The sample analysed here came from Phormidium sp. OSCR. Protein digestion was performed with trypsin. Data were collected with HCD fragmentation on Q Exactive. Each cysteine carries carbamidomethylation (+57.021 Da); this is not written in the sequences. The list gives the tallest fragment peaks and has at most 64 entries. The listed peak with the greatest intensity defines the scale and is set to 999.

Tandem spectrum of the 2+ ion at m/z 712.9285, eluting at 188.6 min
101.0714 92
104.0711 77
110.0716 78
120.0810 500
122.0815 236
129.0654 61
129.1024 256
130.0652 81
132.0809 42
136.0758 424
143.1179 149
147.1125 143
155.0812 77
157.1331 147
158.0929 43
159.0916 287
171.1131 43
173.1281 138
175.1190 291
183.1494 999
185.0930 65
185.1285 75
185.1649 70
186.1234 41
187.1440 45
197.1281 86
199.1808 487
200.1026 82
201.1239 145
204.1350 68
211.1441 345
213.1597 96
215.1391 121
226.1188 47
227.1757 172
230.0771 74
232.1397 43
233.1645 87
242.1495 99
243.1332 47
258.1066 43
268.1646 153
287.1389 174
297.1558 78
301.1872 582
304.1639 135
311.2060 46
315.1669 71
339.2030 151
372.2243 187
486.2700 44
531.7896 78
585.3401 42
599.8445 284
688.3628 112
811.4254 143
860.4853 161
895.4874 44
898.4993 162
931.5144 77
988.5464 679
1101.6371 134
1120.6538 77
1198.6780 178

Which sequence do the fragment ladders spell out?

The neutral mass of the precursor (m/z 712.9285, 2+) is 1423.842 Da.

Beginning at water plus a proton (19.018), read the y ions from the C-terminus:
y1 147.1125: +128.0947 = K
y2 204.1350: +57.0225 = G
y3 301.1872: +97.0522 = P
y4 372.2243: +71.0371 = A
y? 860.4853: +488.2610 = an open gap
y? 931.5144: +71.0291 = A
y? 988.5464: +57.0320 = G
y? 1101.6371: +113.0907 = L/I
y? 1198.6780: +97.0409 = P
Intact peptide (MH+) less the final y ion: 226.17 = perhaps L/I + L/I

Combined: {226.17}PLGA{488.2610}APGK. These steps give only the mass of each gap. Mass does not tell L from I, so L stands for either.

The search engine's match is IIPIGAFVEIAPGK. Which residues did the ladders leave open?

II weighs 226.168, for the gap of 226.17.
FVEI weighs 488.263, for the gap of 488.2610.
Its calculated mass is 1423.844 Da, and the precursor gives 1423.842.

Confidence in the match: near certain
What each peak is: 120.0810: F immonium | 129.1024: y1-H2O | 147.1125: y1 | 186.1234: y2-H2O | 199.1808: a2 | 204.1350: y2 | 226.1188: internal APG | 227.1757: b2 | 242.1495: internal IGA | 268.1646: internal PIG | 301.1872: y3 | 339.2030: internal PIGA | 372.2243: y4 | 486.2700: y10-NH3++ | 585.3401: internal PIGAFV | 599.8445: y12++ | 860.4853: y8 | 931.5144: y9 | 988.5464: y10 | 1101.6371: y11 | 1198.6780: y12